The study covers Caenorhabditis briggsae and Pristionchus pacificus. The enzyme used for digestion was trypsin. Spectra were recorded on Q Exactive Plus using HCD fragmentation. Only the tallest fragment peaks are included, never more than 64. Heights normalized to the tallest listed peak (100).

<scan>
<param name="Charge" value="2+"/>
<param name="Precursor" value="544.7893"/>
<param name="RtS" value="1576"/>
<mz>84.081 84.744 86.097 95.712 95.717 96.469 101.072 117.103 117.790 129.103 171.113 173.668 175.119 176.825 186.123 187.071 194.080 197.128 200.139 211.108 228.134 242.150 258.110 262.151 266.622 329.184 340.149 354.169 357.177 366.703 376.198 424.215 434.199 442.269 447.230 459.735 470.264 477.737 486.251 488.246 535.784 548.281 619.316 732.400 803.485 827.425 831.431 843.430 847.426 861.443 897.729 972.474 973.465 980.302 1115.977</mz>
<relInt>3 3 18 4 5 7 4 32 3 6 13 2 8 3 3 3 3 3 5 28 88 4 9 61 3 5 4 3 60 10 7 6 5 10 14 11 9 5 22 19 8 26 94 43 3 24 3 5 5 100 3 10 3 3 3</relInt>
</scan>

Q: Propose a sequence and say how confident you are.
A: VQEIATASNR - secure

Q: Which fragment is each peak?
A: imm(L/I) (86.097), imm(Q) (101.072), y1 (175.119), a2 (200.139), b2-17 (211.108), b2 (228.134), internal QE (258.110), a3 (329.184), b3-17 (340.149), b3 (357.177), y7^2+ (366.703), y3 (376.198), a4 (442.269), y4 (447.230), b4 (470.264), y9-18^2+ (486.251), p-18^2+ (535.784), y5 (548.281), y6 (619.316), y7 (732.400), y8-18 (843.430), y8 (861.443), y9-17 (972.474)
Another precursor seems to contribute: LGADIGKGDSR, 2+, precursor 544.79. Ions: b2 (171.113), b3 (242.150), y2 (262.151), y4 (434.199), b9 (827.425), y8 (847.426)